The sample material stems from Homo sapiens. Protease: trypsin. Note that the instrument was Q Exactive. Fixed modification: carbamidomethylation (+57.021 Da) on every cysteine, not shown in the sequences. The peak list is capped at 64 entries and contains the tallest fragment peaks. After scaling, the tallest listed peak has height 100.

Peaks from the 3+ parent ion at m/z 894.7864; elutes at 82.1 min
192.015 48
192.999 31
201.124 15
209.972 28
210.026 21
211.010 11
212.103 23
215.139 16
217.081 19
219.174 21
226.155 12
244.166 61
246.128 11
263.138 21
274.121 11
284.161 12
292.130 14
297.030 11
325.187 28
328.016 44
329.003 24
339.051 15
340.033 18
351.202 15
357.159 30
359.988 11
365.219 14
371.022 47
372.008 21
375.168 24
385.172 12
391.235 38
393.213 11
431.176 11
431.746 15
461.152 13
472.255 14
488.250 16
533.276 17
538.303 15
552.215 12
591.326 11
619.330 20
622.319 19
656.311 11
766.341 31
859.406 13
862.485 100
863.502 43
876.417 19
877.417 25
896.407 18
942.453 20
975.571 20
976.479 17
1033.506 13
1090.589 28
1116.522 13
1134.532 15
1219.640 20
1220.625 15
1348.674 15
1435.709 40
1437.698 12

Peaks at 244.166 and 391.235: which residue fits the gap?
Spacing 147.069 -> phenylalanine (F), residue mass 147.068.

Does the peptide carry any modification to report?
No, none to report.

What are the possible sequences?
ITCIYDPLGTISEEDLPNLFFPK
Reliability: 0.99
Other candidates: none

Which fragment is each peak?
215.14 (b2); 226.16 (y2-H2O); 244.17 (y2); 325.19 (internal LPN); 357.16 (b3-H2O); 375.17 (b3); 391.24 (y3); 431.75 (y7^2); 461.15 (internal SEED); 472.26 (internal PNLF); 488.25 (b4); 538.30 (y4); 552.22 (internal CIYD); 766.34 (b6); 862.49 (y7); 975.57 (y8); 976.48 (b8); 1033.51 (b9); 1090.59 (y9); 1116.52 (b10-H2O); 1134.53 (b10); 1219.64 (y10); 1348.67 (y11); 1435.71 (y12)

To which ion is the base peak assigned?
Assignment for m/z 862.485: y7, i.e. the last 7 residues (PNLFFPK), charge 1+.